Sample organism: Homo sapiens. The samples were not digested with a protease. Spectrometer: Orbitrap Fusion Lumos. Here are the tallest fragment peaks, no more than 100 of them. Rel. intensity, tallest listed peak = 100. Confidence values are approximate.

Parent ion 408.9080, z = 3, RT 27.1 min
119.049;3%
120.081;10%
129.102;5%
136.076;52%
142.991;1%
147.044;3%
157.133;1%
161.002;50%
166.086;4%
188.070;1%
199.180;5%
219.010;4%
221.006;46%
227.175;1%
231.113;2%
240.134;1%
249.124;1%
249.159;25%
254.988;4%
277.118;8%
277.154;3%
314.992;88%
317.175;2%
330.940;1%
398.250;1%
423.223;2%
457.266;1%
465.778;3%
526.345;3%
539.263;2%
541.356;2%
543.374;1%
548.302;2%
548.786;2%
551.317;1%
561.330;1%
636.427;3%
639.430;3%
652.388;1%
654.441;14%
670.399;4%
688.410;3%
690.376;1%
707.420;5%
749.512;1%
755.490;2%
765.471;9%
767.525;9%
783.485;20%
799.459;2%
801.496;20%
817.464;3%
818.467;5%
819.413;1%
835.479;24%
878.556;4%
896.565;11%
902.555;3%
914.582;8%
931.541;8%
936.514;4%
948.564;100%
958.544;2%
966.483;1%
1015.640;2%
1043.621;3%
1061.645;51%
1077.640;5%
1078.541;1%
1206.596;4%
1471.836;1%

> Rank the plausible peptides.
YIIQRKKEF (confident)

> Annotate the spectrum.
Imm-F: 120.08
Imm-Y: 136.08
y1: 166.09
internal II-CO: 199.18
internal II: 227.18
a2: 249.16
y2-H2O: 277.12
b2: 277.15
internal IQR: 398.25
y3: 423.22
y7-H2O++: 465.78
internal IQRK: 526.35
internal QRKK: 541.36
y4: 551.32
y5: 707.42
y6-H2O: 817.46
y6: 835.48
y7-NH3: 931.54
y7: 948.56
y8: 1061.65

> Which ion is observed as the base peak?
m/z: 948.564 | Ion: y7 | Description: the last 7 residues (IQRKKEF), charge 1+